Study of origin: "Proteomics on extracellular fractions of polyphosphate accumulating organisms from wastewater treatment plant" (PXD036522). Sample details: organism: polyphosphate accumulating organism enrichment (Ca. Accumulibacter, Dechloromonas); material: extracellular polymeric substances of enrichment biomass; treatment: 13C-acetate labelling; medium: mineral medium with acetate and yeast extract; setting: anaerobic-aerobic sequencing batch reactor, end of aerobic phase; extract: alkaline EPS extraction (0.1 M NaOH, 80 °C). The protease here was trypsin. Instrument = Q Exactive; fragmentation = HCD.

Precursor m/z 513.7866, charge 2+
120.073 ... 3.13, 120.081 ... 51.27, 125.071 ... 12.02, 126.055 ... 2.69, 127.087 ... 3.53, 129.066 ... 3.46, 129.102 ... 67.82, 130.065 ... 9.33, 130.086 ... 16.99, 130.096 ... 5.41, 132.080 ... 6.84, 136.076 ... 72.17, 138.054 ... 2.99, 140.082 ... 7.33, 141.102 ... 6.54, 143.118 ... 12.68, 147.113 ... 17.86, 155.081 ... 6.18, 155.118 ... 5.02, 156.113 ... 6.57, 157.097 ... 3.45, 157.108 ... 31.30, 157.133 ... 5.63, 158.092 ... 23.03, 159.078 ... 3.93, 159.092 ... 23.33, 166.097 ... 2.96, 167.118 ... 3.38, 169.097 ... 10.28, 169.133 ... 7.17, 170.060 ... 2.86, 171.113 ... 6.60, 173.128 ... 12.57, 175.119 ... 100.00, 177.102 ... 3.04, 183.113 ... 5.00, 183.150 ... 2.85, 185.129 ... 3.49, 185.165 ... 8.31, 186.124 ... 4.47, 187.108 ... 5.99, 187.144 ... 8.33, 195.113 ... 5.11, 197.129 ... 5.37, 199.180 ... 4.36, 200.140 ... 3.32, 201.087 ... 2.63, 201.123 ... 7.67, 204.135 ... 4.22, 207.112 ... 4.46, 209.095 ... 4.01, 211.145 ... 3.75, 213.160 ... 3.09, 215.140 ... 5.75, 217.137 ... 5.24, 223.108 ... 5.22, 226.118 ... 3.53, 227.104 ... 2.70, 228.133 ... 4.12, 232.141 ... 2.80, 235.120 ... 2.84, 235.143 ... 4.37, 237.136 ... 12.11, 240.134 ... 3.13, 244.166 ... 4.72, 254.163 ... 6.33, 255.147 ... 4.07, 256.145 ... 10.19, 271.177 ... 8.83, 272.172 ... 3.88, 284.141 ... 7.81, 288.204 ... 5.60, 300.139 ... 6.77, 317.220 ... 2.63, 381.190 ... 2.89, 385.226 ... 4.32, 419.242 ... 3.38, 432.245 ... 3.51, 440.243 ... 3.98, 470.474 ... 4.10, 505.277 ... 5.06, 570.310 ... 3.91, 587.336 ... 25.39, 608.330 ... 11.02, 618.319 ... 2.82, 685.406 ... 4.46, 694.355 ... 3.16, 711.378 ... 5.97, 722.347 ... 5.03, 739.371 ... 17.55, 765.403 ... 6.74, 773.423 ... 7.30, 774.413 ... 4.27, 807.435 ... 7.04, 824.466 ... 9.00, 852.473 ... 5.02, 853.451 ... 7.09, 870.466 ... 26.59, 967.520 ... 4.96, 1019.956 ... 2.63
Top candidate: RPWPAMIR
Chance of being right: 99%
Next best: none
Formula: C47H75N15O9S; Explained intensity: 36%; Neutral mass: 1025.559 Da
Peaks accounted for: y1 175.119; y1-H2O 157.108; y7 870.466; y5 587.336; imm(W) 159.092; y1-NH3 158.092; b6 739.371; b2-NH3 237.136; b5 608.330; y2-NH3 271.177; y6 773.423; y7-NH3 853.451; internal-PAM 300.139; b2 254.163; a6 711.378; y2 288.204; prec-NH3++ 505.277; b6-NH3 722.347; b3 440.243; y5-NH3 570.310; y3 419.242; internal-PWP 381.190